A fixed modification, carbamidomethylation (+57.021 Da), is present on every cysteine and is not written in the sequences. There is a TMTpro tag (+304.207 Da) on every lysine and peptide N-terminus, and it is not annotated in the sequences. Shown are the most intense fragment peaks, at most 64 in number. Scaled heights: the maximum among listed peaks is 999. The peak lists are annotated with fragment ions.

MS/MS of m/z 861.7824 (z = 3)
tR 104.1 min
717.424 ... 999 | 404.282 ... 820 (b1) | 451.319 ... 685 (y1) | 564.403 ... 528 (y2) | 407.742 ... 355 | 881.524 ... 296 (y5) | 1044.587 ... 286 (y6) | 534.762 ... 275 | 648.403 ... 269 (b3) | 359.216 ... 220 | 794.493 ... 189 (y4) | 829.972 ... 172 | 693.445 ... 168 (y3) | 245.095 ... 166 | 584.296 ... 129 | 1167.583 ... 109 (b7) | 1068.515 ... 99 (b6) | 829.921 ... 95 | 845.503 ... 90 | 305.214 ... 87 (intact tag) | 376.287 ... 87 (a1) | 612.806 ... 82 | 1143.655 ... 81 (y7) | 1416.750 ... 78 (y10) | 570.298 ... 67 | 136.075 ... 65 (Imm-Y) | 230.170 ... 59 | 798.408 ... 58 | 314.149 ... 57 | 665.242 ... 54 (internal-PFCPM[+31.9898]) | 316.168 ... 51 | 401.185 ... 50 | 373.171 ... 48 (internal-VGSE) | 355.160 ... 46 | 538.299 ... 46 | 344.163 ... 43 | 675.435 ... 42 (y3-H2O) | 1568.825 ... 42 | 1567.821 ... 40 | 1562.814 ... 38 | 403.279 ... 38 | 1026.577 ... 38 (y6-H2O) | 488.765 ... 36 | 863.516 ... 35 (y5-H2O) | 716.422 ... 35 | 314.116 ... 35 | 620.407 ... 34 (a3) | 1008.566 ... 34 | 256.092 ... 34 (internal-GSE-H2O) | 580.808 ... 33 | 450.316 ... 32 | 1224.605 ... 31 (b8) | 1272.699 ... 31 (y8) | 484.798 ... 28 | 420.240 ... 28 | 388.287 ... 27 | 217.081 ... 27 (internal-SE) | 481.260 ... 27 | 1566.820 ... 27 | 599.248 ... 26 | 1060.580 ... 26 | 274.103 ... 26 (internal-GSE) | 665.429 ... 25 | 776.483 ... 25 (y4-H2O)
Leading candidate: VPFCPM[+31.9898]VGSEVYSTEIK - 90%
PTMs: dioxidation on M6
Molecular formula: C103[13C]14H185N21[15N]4O35S2
Monoisotopic mass: 2582.3257 Da
Error: -0.1 ppm
Intensity explained: 54%
Bond coverage: 13 of 16
Taxon: Homo sapiens
Stretches of unproven order: P2-F3, C4-M6

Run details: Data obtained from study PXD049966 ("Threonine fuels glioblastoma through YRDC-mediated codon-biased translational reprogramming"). The sample was prepared from Homo sapiens. The sample: strain: GSC456; material: glioblastoma stem cells; health: glioblastoma; fraction: 04. The digesting enzyme was trypsin. Instrument and fragmentation method: Orbitrap Fusion Lumos, HCD.